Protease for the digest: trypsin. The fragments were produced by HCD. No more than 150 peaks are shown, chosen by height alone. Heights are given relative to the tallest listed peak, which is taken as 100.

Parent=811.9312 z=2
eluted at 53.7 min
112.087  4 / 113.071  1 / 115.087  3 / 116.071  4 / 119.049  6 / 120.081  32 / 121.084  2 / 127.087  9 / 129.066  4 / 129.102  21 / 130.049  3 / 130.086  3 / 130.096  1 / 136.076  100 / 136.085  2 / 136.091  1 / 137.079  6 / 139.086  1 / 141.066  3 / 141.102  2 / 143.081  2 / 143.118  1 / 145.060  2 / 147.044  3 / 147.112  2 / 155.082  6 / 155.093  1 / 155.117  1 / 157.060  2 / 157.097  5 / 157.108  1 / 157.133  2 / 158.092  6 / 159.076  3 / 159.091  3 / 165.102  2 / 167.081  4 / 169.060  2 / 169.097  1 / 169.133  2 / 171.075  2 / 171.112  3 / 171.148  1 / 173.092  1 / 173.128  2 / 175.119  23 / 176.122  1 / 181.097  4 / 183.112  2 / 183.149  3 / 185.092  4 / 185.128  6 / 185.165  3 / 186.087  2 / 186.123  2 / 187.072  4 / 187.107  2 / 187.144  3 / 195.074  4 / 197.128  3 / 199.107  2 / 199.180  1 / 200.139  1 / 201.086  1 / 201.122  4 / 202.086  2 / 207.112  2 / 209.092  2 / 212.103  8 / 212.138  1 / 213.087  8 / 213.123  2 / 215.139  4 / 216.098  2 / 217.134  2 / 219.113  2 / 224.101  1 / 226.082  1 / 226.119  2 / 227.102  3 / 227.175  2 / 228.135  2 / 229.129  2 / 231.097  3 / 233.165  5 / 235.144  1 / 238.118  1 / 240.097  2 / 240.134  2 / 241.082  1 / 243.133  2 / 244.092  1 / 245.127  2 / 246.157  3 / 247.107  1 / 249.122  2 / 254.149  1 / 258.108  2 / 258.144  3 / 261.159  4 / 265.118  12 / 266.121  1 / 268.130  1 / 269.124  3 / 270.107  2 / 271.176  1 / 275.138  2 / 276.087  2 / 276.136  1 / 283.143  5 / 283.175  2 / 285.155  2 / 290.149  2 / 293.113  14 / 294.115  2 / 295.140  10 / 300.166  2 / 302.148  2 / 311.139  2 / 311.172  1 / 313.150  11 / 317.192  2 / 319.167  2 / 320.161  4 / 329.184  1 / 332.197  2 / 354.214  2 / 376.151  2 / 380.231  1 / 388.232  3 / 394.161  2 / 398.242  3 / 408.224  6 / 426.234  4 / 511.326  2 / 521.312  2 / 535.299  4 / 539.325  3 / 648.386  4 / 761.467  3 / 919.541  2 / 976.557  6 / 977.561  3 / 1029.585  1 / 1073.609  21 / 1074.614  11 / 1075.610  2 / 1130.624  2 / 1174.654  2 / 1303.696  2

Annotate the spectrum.
immonium Y (136.076) | immonium F (120.081) | y1 (175.119) | a2 (129.102) | y11 (1073.609) | int YE (293.113) | int YE-CO (265.118) | int TPGG (313.150) | y11 M+1 (1074.614) | int PG-CO (127.087) | int ET-H2O (213.087) | int PGG (212.103) | y10 (976.557) | int PG (155.082) | y1-NH3 (158.092) | immonium Y M+1 (137.079) | b2 (157.097) | int LF-CO (233.165) | y5 (535.299) | y6 (648.386) | int TI (215.139) | int PGGTI (426.234) | int LF (261.159) | int TP-H2O (181.097) | immonium R-NH3 (112.087) | b3 (320.161) | int AA-CO (115.087) | y7 (761.467) | y10 M+1 (977.561) | int TI-H2O (197.128) | int TI-CO (187.144) | y4 (388.232) | int GT (159.076) | int GT-H2O (141.066) | y2 (246.157) | int ET (231.097) | int TP-CO (171.112) | y9 (919.541) | int YET (394.161) | int TP (199.107) | y2-NH3 (229.129) | int FA (219.113) | immonium F M+1 (121.084) | y3 (317.192) | b3-H2O (302.148) | int YET-H2O (376.151) | y12 (1174.654) | int AA (143.081) | y11 M+2 (1075.610) | int LFA (332.197) | int IL (227.175) | y3-NH3 (300.166) | int GGT (216.098) | y13 (1303.696) | int YE M+1 (294.115) | int FAA (290.149) | int IL-CO (199.180) | int YE-CO M+1 (266.121) | b2-H2O (139.086) | y1-H2O (157.108) | y1 M+1 (176.122) | int GGTI (329.184)

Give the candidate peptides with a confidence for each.
* GVYETPGGTILFAAAR [almost certain, 99%]

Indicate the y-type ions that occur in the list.
y1, y2, y3, y4, y5, y6, y7, y9, y10, y11, y12 and y13.

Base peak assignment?
Identity of m/z 136.076: immonium Y - the immonium ion of tyrosine.